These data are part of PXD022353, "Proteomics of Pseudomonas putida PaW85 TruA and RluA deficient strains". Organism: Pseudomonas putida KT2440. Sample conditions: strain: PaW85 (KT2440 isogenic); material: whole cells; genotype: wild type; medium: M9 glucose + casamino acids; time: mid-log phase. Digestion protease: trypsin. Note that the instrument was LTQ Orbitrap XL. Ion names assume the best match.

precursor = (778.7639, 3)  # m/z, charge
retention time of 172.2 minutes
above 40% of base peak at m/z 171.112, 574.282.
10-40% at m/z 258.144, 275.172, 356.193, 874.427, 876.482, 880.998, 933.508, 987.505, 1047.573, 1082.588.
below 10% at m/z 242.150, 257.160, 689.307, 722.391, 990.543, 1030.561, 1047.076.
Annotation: 275.172 (y2 +QK) | 574.282 (y5 +PSD) | 689.307 (y6 +D) | 874.427 (y8 +GK) | 987.505 (y9 +L) | 876.482 (y16²⁺) | 933.508 (y17²⁺ +N) | 1047.076 (y19²⁺ +NI) | 1082.588 (y20²⁺ +A) | 171.112 (b2 +AV) | 242.150 (b3 +A) | 356.193 (b4 +N) | 880.998 (b17²⁺) | 1030.561 (b20²⁺ +PSD) | 257.160 (y2-H2O) | 258.144 (y2-NH3) | 1047.573 (y19²⁺ 13C)
Possible sequences:
1) AVANINGPIRDLLLGKDPSDQK - 90%
Mods: none
Chemical formula: C101H172N30O33
Mass error: -0.2 ppm
Matched intensity: 98%
Precursor neutral mass: 2333.270 Da